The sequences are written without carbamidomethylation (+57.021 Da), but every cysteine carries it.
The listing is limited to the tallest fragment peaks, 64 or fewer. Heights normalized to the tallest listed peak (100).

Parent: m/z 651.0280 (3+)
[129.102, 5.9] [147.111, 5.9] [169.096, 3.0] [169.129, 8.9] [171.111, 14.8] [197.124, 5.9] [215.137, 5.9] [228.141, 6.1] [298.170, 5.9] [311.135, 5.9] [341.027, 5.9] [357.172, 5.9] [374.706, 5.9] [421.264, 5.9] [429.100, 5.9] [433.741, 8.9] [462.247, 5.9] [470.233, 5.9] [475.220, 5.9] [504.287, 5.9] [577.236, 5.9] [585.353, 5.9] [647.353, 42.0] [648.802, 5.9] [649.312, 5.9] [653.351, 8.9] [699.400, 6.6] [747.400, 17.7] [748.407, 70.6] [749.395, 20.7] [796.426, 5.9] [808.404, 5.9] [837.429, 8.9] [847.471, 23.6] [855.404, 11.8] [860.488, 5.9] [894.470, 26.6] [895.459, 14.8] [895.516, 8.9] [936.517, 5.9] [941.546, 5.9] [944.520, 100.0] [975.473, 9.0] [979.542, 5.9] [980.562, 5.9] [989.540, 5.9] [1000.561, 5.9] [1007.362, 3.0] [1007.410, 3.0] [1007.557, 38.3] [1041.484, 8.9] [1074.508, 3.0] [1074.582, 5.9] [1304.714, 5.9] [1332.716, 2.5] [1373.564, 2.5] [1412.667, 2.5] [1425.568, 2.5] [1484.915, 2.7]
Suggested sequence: GLADKVYFLPVTPEFVR
Conf.: 99%
Modifications: none
Formula: C94H143N21O24
Monoisotopic mass: 1950.0615 Da
Mass error: +0.4 ppm
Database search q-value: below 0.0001
Measured neutral mass: 1950.062 Da
Matched peaks: 171.111 b2 | 357.172 b4 | 374.706 y6++ | 475.220 TPEF internal | 504.287 b9++ | 647.353 y5 | 747.400 b7 | 748.407 y6 | 847.471 y7 | 894.470 b8 | 944.520 y8 | 989.540 b9-H2O | 1007.557 b9 | 1304.714 b12

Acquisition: The sample: organism: Schwanniomyces etchellsii; strain: CECT 11406; material: yeast cells. Protein cleavage by trypsin. Spectra were acquired on TripleTOF 6600+.